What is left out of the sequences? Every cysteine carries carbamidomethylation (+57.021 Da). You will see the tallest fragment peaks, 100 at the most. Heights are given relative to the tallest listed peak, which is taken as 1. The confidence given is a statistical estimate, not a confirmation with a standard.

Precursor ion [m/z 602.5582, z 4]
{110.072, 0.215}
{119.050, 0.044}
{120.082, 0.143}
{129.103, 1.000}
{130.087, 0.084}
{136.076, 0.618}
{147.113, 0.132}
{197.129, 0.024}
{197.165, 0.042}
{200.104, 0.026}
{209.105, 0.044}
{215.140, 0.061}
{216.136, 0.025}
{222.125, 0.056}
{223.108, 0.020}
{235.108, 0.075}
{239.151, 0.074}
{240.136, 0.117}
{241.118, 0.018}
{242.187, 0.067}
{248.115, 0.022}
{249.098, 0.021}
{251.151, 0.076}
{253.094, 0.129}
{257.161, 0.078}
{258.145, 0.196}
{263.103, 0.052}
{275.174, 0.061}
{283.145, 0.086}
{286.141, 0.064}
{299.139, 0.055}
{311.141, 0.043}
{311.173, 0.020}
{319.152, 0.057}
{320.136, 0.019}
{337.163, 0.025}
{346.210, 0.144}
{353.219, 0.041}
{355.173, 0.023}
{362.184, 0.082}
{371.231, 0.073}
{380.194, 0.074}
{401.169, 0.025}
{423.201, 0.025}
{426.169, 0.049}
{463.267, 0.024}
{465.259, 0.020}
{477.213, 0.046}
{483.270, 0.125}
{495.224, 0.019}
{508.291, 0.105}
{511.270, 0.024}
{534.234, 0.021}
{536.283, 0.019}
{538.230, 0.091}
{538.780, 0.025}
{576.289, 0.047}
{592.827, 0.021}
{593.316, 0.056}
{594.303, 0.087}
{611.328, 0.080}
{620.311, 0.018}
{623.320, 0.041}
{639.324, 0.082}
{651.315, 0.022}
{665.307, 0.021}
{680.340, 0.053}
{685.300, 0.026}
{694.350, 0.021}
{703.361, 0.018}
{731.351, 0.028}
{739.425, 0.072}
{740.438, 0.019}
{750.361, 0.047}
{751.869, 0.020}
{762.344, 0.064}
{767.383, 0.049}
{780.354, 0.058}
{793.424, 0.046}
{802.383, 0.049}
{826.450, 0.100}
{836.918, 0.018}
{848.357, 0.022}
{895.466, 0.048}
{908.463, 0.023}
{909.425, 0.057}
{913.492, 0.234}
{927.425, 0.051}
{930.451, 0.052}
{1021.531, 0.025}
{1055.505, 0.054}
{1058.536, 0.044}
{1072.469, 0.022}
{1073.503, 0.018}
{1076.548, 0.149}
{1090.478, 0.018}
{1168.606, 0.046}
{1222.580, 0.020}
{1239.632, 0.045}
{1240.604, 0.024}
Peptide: IKEIHDGLDFYYSSKQHAQK
Match probability: 99%
Explained intensity: 73%; Bonds covered: 14 of 19; Measured neutral mass: 2406.204 Da; Residues the ladder does not order: I1-K2, I4-G7, L8-D9
Labelled peaks:
129.10 y1-H2O
136.08 immonium Y
913.49 y8
110.07 immonium H
258.15 y2-NH3
1076.55 y9
346.21 y3
120.08 immonium F
147.11 y1
253.09 int(HD)
483.27 y4
508.29 int(KEIH)
826.45 y7
594.30 y5-NH3
283.15 int(FY-CO)
130.09 y1-NH3
362.18 int(EIH-H2O)
611.33 y5
257.16 y2-H2O
251.15 int(IH)
235.11 int(DF-CO)
380.19 int(EIH)
371.23 b3
739.43 y6
242.19 b2
286.14 int(DGL)
275.17 y2
263.10 int(DF)
426.17 int(DFY)
895.47 y8-H2O
576.29 b10-NH3++
793.42 b7
1168.61 b10
1239.63 y10
209.11 int(HA)
1058.54 y9-H2O
311.14 int(FY)
353.22 b3-H2O
200.10 int(AQ)
337.16 int(QHA)
423.20 int(IHDG)
401.17 int(DGLD)
538.78 y9++
1021.53 b9
216.14 int(SK)
511.27 b9++
465.26 y4-H2O
1222.58 y10-NH3
495.22 int(EIHD)
620.31 y10++

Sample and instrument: The sample originates from Homo sapiens. Cleaved with trypsin. The data were collected using HCD fragmentation.